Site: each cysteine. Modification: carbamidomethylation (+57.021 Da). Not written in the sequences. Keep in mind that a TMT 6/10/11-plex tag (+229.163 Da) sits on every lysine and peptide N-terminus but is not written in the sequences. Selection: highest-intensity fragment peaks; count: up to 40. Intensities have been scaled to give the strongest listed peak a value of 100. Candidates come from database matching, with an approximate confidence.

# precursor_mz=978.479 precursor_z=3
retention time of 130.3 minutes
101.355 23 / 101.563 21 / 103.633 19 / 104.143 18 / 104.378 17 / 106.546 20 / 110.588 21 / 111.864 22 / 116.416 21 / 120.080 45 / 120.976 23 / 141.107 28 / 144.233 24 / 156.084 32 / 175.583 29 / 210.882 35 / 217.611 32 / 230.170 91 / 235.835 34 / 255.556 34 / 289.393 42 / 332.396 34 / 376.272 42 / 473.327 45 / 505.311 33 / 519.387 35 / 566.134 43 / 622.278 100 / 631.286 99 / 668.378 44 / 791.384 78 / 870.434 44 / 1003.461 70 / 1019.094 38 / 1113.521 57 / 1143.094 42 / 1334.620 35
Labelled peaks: y1 +K at 376.272 | y2 +E at 505.311 | y3 +Y at 668.378 | y5 +DS at 870.434 | y7 +NE at 1113.521 | b5 at 791.384 | b7 +PD at 1003.461 | F immonium at 120.080 | cleaved tag at 230.170
Peptide call: EFNNGPDGNSVFLVTNEDSYEK
ID confidence: highly likely
Also possible: none
Modified residues: only the fixed ones; Chemical formula: C123[13C]8H195N29[15N]2O45; Calculated mass: 2932.4132 Da; Share of listed intensity explained: 34%; Backbone bonds with an ion: 7 of 21; Protein's organism: Felis catus; Stretches of unproven order: E1-G5, P6-D7, G8-T15, N16-E17, D18-S19

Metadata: Organism(s): Felis catus. Conditions of this sample: material: kidney cortex. The digest was prepared with trypsin. Mass spectrometer: Orbitrap Fusion Lumos.